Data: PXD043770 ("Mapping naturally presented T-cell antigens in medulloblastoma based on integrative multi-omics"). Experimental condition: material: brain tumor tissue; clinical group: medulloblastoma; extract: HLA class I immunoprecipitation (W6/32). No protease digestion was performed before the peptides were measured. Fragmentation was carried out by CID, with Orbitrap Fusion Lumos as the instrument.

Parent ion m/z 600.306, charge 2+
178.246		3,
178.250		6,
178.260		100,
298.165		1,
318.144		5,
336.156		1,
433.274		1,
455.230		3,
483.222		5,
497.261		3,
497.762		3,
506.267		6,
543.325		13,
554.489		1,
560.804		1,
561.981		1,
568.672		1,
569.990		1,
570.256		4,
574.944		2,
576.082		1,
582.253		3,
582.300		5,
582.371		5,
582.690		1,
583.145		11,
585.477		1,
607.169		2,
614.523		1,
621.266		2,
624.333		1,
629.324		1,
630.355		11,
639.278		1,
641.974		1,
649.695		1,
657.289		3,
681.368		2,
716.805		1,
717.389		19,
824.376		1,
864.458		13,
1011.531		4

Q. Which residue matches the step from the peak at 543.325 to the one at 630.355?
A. Subtraction gives 87.030, which matches the residue mass of serine (S) (87.032).

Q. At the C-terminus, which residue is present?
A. R = arginine.

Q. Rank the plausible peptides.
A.
  STFFSSPGLTR	99%

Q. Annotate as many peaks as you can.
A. 543.325 y5+, 630.355 y6+, 717.389 y7+, 864.458 y8+, 1011.531 y9+, 506.267 y9++, 336.156 b3+, 483.222 b4+, 570.256 b5+, 657.289 b6+, 497.261 y9-H2O++, 318.144 b3-H2O+, 639.278 b6-H2O+, 455.230 a4+, 497.762 y9-H2O++ isotope

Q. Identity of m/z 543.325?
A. The peak at m/z 543.325 is assigned to y5+, which represents the last 5 residues (PGLTR), charge 1+.

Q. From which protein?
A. Insulinoma-associated protein 2 (INSM2, Q96T92), residues 532 to 542.

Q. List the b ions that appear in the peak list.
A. b3, b4, b5 and b6.